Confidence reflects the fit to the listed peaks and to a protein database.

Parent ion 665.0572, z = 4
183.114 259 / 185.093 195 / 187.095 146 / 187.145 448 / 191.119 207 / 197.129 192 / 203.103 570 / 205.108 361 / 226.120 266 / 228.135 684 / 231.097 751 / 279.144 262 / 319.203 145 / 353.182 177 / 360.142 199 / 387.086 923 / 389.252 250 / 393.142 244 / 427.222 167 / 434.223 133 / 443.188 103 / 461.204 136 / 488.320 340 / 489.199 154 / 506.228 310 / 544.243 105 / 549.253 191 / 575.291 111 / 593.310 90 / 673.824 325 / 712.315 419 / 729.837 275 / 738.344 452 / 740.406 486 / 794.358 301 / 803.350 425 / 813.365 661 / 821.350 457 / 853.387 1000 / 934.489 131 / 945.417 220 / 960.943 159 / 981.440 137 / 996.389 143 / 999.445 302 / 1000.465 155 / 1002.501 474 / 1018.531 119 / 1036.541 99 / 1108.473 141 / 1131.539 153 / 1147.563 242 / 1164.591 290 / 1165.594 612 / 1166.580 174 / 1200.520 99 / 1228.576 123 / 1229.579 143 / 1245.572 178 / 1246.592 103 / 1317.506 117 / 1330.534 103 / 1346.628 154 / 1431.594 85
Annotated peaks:
* 389.252 = y3 +NKK
* 488.320 = y4 +V
* 740.406 = y6 +HD
* 1002.501 = y8 +FD
* 1131.539 = y9 +E
* 1245.572 = y10 +N
* 1346.628 = y11 +T
* 673.824 = y11^2
* 738.344 = y12^2 +E
* 853.387 = y14^2 +TE
* 228.135 = b2 +LN
* 506.228 = b4 +YD
* 1228.576 = y10-NH3
* 729.837 = y12-NH3^2
* 794.358 = y13-NH3^2
* 489.199 = b4-NH3
* 821.350 = b7-H2O
* 360.142 = int TEE
* 393.142 = int NYD
* 1229.579 = y10-NH3 M+1
Best match: LNYDMTTITEETNEFDHDVNKK
Reliability: 99%
Molecular formula: C113H173N29O43S | Error: +1.3 ppm | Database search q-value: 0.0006 | Organism: Plasmodium falciparum | Observed mass: 2656.200 Da | Residues the ladder does not order: L1-N2, Y3-D4, M5-I8, T9-E10, F15-D16, H17-D18, N20-K22

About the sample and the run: Species: Plasmodium falciparum 3D7. Experimental condition: strain: 3D7. The digest was prepared with trypsin. MS/MS on Q Exactive HF-X, fragmentation by HCD.